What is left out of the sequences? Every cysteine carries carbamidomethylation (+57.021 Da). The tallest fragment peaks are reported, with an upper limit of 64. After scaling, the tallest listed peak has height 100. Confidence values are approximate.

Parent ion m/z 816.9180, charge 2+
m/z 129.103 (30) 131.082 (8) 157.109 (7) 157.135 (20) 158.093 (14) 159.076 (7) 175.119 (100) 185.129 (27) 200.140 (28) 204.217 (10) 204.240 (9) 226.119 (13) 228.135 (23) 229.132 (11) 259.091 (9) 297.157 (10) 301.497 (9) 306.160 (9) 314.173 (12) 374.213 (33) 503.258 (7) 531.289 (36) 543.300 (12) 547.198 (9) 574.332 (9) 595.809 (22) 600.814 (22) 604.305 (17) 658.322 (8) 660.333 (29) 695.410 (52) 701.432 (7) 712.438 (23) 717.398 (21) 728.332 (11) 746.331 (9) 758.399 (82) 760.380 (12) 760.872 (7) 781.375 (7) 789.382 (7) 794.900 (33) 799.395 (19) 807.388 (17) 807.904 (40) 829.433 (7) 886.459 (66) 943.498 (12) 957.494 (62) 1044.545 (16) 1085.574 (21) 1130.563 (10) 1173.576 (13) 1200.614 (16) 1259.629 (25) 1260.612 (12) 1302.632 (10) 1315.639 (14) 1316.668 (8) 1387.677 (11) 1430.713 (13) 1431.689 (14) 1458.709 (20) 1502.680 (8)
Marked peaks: 157.109 [y1-H2O], 157.135 [a2], 158.093 [y1-NH3], 175.119 [y1], 185.129 [b2], 229.132 [y2-NH3], 259.091 [internal EE], 314.173 [b3], 374.213 [y3], 503.258 [y4], 531.289 [y9(2+)], 595.809 [y10(2+)], 604.305 [y5], 660.333 [y11(2+)], 717.398 [y6], 760.380 [y13(2+)], 807.904 [p-H2O(2+)], 943.498 [y8-NH3], 1044.545 [y9-NH3], 1130.563 [b10], 1173.576 [y10-NH3], 1259.629 [b11], 1302.632 [y11-NH3], 1387.677 [b12], 1430.713 [y12-H2O], 1431.689 [y12-NH3], 1458.709 [b13]
Rank 1: IAEEETSRLTEQAR, very strong, 99%
Formula: C66H113N21O27 | Calculated mass: 1631.8115 Da | Error: +6.1 ppm | Matched intensity: 44% | Cleavages seen: 11 of 13 | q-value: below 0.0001 | Protein match: TetR/AcrR family transcriptional regulator (OGH68_17250, A0ABY6IHS4) | Protein positions: 92-105 | Taxon: Streptomyces peucetius

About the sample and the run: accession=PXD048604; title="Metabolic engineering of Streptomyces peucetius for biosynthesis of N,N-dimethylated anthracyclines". Sample: Streptomyces peucetius subsp. caesius. The proteins had been digested by trypsin. Acquired on Q Exactive HF with HCD.